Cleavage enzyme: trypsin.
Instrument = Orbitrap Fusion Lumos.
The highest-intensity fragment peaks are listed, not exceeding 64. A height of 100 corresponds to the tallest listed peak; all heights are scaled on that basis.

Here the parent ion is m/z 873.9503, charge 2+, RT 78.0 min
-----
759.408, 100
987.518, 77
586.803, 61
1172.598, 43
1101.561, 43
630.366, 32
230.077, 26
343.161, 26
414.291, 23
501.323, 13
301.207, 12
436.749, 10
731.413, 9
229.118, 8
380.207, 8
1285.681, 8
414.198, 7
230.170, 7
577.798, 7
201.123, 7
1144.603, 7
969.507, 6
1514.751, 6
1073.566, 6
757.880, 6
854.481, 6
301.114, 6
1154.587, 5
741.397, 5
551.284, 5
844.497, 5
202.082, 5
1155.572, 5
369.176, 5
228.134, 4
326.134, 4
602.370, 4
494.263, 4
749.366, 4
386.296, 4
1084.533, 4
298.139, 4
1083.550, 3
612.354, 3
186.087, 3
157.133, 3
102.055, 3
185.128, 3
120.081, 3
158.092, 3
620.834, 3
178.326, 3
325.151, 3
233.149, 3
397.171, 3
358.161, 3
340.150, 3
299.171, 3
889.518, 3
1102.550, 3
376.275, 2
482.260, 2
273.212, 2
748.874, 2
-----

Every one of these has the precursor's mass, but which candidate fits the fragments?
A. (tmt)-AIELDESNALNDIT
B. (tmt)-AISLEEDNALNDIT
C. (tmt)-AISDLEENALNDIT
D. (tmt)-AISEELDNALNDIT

Choose D, (tmt)-AISEELDNALNDIT. The counts of b and y ions that match are 8 for A, 9 for B, 9 for C and 11 for D.

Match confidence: secure, 99%
Peak annotations:
m/z 102.06: y1-H2O+
m/z 157.13: internal-AL-CO
m/z 158.09: internal-NA-CO
m/z 185.13: internal-AL
m/z 186.09: internal-NA
m/z 201.12: internal-IS
m/z 202.08: internal-DN-CO
m/z 228.13: internal-LN
m/z 229.12: internal-LD
m/z 230.08: internal-DN
m/z 230.17: intact tag
m/z 233.15: y2+
m/z 273.21: a1+
m/z 299.17: internal-NAL
m/z 301.11: internal-DNA
m/z 301.21: b1+
m/z 340.15: internal-ELD-H2O
m/z 343.16: internal-LDN
m/z 358.16: internal-ELD
m/z 386.30: a2+
m/z 414.20: internal-LDNA
m/z 414.29: b2+
m/z 501.32: b3+
m/z 602.37: a4+
m/z 612.35: b4-H2O+
m/z 630.37: b4+
m/z 731.41: a5+
m/z 741.40: b5-H2O+
m/z 759.41: b5+
m/z 854.48: b6-H2O+
m/z 969.51: b7-H2O+
m/z 987.52: b7+
m/z 1073.57: a8+
m/z 1083.55: b8-H2O+
m/z 1084.53: b8-NH3+
m/z 1101.56: b8+
m/z 1144.60: a9+
m/z 1154.59: b9-H2O+
m/z 1155.57: b9-NH3+
m/z 1172.60: b9+
m/z 1285.68: b10+
m/z 1514.75: b12+